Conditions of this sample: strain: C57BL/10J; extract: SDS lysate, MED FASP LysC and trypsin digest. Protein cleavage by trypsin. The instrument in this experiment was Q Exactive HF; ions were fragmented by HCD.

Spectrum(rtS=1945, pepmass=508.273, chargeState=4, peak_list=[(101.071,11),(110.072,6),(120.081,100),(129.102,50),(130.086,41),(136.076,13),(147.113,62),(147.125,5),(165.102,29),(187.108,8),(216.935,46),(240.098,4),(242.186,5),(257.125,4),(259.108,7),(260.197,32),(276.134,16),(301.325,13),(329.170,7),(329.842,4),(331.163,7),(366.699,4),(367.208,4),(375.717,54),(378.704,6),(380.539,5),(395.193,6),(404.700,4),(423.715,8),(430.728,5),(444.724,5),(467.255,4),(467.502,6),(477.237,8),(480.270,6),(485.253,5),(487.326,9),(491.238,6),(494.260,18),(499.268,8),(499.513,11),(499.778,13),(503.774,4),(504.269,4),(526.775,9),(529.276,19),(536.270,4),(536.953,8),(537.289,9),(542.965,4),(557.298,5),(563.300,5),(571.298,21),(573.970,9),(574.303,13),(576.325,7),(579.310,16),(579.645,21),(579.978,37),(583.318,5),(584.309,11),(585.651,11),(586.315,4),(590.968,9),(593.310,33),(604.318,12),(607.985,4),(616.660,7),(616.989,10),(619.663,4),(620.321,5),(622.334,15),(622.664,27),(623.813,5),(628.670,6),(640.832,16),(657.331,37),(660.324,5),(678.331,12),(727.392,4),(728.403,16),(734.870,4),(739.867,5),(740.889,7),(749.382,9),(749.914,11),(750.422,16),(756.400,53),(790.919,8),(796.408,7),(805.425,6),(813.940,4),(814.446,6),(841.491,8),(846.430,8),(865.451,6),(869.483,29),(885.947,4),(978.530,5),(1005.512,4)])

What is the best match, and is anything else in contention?
FQQQHRQVLDNRYGLK
Confidence in the match: almost certain

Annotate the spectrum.
147.11,y1+
260.20,y2+
750.42,y6+
375.72,y6++
865.45,y7+
978.53,y8+
749.91,y12++
813.94,y13++
542.97,y13+++
585.65,y14+++
276.13,b2+
477.24,b7++
526.78,b8++
583.32,b9++
640.83,b10++
885.95,b14++
590.97,b14+++
628.67,b15+++
129.10,y1-H2O+
130.09,y1-NH3+
242.19,y2-H2O+
367.21,y6-NH3++
805.43,y13-NH3++
259.11,b2-NH3+
404.70,b6-NH3++
574.30,b9-H2O++
503.77,prec-H2O++++
491.24,internal NRYG
101.07,Q immonium
110.07,H immonium
120.08,F immonium
136.08,Y immonium
814.45,y13++ M+1